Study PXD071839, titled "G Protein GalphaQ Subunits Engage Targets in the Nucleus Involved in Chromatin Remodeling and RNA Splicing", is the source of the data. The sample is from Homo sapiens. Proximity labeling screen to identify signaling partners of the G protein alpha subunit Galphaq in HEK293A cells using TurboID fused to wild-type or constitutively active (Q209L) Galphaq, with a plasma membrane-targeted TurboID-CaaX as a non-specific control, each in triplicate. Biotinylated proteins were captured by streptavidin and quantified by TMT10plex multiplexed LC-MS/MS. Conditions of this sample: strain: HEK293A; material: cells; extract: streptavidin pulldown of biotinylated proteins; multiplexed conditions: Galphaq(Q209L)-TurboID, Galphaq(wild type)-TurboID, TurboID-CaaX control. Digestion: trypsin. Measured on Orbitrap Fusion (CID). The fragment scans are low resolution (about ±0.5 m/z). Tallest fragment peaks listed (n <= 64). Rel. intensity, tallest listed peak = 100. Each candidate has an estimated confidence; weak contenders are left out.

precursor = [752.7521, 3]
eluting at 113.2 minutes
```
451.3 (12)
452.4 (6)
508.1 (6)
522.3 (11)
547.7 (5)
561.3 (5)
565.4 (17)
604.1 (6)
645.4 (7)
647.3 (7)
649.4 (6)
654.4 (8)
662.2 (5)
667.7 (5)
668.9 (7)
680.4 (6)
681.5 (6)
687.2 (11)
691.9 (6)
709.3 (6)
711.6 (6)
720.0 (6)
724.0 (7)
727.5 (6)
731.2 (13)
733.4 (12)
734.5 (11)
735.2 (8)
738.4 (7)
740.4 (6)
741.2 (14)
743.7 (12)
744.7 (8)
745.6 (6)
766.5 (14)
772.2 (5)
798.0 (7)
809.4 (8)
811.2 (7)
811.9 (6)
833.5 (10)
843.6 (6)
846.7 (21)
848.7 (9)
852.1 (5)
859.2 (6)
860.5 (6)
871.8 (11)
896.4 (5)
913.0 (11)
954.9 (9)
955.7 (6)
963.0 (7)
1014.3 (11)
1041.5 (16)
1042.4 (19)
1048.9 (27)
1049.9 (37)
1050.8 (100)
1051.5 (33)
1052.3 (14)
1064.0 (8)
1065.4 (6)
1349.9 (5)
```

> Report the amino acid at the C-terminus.
Arginine, R.

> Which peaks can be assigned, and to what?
{"561.3": "y4", "668.9": "y8(2+)", "733.4": "y9(2+)", "846.7": "y11(2+)", "565.4": "b2", "848.7": "b9(2+)", "913.0": "b10(2+)", "1041.5": "b12(2+)"}

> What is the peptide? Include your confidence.
(tmtpro)-FLPEEEK(tmtpro)LTEQER
Match confidence: 0.99

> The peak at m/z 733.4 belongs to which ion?
Peak m/z 733.4 -> y9(2+): the last 9 residues (EEKLTEQER), charge 2+.

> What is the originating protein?
KIF-binding protein (KIFBP, Q96EK5), residues 187 to 199.